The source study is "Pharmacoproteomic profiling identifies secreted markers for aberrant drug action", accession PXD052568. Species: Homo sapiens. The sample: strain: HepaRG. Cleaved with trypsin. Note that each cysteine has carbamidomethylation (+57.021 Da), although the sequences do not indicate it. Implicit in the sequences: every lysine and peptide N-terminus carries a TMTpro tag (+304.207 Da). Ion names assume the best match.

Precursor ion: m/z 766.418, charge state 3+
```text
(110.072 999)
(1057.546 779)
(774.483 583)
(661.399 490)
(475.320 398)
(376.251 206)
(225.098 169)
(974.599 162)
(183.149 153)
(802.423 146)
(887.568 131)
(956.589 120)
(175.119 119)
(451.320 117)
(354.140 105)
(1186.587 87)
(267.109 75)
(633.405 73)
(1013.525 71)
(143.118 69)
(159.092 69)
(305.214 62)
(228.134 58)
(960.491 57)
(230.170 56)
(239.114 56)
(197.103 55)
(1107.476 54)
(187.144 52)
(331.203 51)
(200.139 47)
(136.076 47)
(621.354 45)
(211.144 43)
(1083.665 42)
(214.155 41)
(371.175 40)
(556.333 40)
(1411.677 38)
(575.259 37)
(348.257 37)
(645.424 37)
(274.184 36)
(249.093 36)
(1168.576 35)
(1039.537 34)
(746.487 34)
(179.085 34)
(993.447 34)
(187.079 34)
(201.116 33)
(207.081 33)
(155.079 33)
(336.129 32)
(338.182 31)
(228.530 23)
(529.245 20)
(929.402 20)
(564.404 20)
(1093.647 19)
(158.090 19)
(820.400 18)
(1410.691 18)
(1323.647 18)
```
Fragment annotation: {"175.119": "y(1) +R", "274.184": "y(2) +V", "802.423": "y(7)", "960.491": "y(9) +GT", "1057.546": "y(10) +P", "1186.587": "y(11) +E", "1323.647": "y(12) +H", "1410.691": "y(13) +S", "376.251": "b(1) +A", "475.320": "b(2) +V", "661.399": "b(3) +W", "774.483": "b(4) +L", "887.568": "b(5) +I", "974.599": "b(6) +S", "556.333": "b(7) 2+ +H", "158.090": "y(1)-NH3", "575.259": "y(5)-NH3", "1039.537": "y(10)-H2O", "1168.576": "y(11)-H2O", "956.589": "b(6)-H2O", "1093.647": "b(7)-H2O", "348.257": "a(1)", "633.405": "a(3)", "746.487": "a(4)", "183.149": "internal-PL-CO", "197.103": "internal-SH-CO", "211.144": "internal-PL", "225.098": "internal-SH", "239.114": "internal-HE-CO", "267.109": "internal-HE", "336.129": "internal-SHE-H2O", "338.182": "internal-ISH", "354.140": "internal-SHE", "371.175": "internal-PLC", "529.245": "internal-PLCGT", "110.072": "imm(H)", "159.092": "imm(W)", "305.214": "whole tag"}
Sequence: AVWLISHEPGTPLCGTVR [0.99]
Molecular formula: C97[13C]7H166N26[15N]2O28S
Monoisotopic mass: 2296.2323 Da
Share of listed intensity explained: 83%
Backbone bonds with an ion: 12 of 17
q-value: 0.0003
Protein: AP-5 complex subunit mu-1 (AP5M1, Q9H0R1)
Position in protein: 5-22
Taxon: Homo sapiens
Order not shown by the fragments: G10-T11, P12-T16